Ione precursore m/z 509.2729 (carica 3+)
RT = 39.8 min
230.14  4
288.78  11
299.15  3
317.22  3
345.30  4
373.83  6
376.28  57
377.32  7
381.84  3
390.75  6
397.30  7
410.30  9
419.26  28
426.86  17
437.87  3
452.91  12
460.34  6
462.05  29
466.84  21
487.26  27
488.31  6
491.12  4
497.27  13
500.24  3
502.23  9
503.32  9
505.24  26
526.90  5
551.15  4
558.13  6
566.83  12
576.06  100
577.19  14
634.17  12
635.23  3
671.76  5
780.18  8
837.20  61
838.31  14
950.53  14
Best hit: [+229.1629]-S[+79.9663]PGTGAGLAEK[+229.1629]
Probability correct: 0.95
Molecular formula: C57[13C]8H111N14[15N]2O23P; Intensity explained: 85%; Cleavages seen: 8 of 10; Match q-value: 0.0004; Source protein: Gap junction beta-1 protein (Gjb1, P28230); Organism: Mus musculus
Assigned peaks:
230.14  4 (unassigned)
288.78  11 (y3++)
299.15  3 (unassigned)
317.22  3 (unassigned)
345.30  4 (y4++)
373.83  6 (y5++)
376.28  57 (y1)
377.32  7 (y1 M+1)
381.84  3 (b6-H2O++)
390.75  6 (b6++)
397.30  7 (b1)
410.30  9 (b7-H2O++)
419.26  28 (b7++)
426.86  17 (b8-H3PO4++)
437.87  3 (y7++)
452.91  12 (unassigned)
460.34  6 (unassigned)
462.05  29 (b9-H3PO4++)
466.84  21 (b8-H2O++)
487.26  27 (y2-H2O)
488.31  6 (unassigned)
491.12  4 (unassigned)
497.27  13 (unassigned)
500.24  3 (unassigned)
502.23  9 (b9-H2O++)
503.32  9 (unassigned)
505.24  26 (y2)
526.90  5 (b10-H3PO4++)
551.15  4 (b3)
558.13  6 (unassigned)
566.83  12 (b10-H2O++)
576.06  100 (b10++ or y3)
577.19  14 (unassigned)
634.17  12 (b4-H2O)
635.23  3 (b4-H2O M+1)
671.76  5 (unassigned)
780.18  8 (b6)
837.20  61 (b7)
838.31  14 (b7 M+1)
950.53  14 (b8)

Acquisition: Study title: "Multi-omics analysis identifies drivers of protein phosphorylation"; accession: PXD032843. Sample from Mus musculus. Recorded for this sample: strain: Collaborative Cross strains (mixed in multiplex); material: liver; treatment: fasted 6 hours; extract: Fe-NTA phosphopeptide enrichment; multiplexed samples: male and female mice of 58 Collaborative Cross strains plus pooled reference. Peptides were produced with trypsin as the protease. Fragmentation was carried out by CID. Low-resolution MS/MS; allow 0.5 m/z on fragment masses.